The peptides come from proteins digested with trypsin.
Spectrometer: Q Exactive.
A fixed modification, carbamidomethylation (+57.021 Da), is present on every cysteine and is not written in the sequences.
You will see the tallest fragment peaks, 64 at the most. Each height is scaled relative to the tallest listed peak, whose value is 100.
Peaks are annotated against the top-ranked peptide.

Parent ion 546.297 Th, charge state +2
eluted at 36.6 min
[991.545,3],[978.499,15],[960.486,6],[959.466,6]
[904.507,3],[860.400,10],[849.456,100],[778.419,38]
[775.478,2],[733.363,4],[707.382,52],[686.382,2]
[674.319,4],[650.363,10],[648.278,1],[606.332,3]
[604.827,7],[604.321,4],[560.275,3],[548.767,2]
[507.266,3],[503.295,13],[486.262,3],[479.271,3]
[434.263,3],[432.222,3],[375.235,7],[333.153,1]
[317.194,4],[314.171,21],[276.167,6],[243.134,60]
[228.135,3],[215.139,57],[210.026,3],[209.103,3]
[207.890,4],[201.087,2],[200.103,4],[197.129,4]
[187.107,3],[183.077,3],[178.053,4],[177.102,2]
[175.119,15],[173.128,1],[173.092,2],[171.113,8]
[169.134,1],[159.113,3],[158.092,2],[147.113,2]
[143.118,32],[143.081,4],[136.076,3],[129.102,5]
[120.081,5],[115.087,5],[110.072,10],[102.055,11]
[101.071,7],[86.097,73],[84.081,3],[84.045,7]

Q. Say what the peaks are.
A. 175.119 y1, 276.167 y2, 375.235 y3, 503.295 y4, 650.363 y5, 707.382 y6, 778.419 y7, 849.456 y8, 978.499 y9, 243.134 b2, 314.171 b3, 158.092 y1-NH3, 486.262 y4-NH3, 960.486 y9-H2O, 215.139 a2, 115.087 internal-AA-CO, 143.081 internal-AA, 173.092 internal-EA-CO, 183.077 internal-EA-H2O, 200.103 internal-AAG, 201.087 internal-EA, 333.153 internal-GFQ, 84.045 immonium E-H2O, 86.097 immonium L/I, 101.071 immonium Q, 102.055 immonium E, 120.081 immonium F

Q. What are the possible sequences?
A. LEAAGFQVTR
Reliability: confident, 99%
Probable second peptide in the scan: AVGLQAHVWNGADAAR/3 at m/z 545.95, with 171.113 b2, 228.135 b3, 317.194 y3, 432.222 y4, 560.275 y6, 674.319 y7, 860.400 y8, 959.466 y9